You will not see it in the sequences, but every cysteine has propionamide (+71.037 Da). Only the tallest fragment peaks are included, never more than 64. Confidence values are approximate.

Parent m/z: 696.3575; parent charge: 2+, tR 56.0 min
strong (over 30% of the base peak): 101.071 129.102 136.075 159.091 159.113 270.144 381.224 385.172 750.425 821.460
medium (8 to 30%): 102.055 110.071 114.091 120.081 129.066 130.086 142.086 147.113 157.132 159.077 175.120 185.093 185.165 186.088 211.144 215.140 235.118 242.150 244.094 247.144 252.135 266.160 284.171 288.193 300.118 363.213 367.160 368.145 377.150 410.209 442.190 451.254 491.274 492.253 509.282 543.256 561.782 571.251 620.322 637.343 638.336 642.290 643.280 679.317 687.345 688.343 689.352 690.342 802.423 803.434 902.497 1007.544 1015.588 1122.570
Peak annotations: y3 = 381.22; imm(W) = 159.09; b2 = 270.14; b3 = 385.17; y7 = 821.46; y6 = 750.43; y1-18 = 129.10; imm(Q) = 101.07; internal PH = 235.12; b4 = 571.25; y1 = 147.11; b5 = 642.29; y2 = 284.17; y4-17 = 492.25; a4 = 543.26; y9 = 1122.57; b3-18 = 367.16; y8 = 1007.54; b1 = 142.09; y3-18 = 363.21; a2 = 242.15; b3-17 = 368.15; b2-18 = 252.14; internal QD = 244.09; y1-17 = 130.09; y5 = 637.34; y4-18 = 491.27; y2-18 = 266.16; a1 = 114.09; imm(H) = 110.07; parent-18(2+) = 687.35; y4 = 509.28; y9(2+) = 561.78
ID: (+27.99)-LQDWALQQPHK
Confidence in the match: 90%
Elemental formula: C63H94N18O18; Calculated mass: 1390.6993 Da; Intensity explained: 65%; Backbone bonds with an ion: 10 of 10; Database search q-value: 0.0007

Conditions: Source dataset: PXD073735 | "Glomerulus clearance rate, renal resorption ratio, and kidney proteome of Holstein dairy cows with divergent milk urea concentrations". Sample origin: Bos taurus. Sample details: strain: German Holstein; material: kidney cortex and medulla; medium: total mixed ration, 15% crude protein. Enzyme used for proteolysis: trypsin. Instrument used: Q Exactive HF.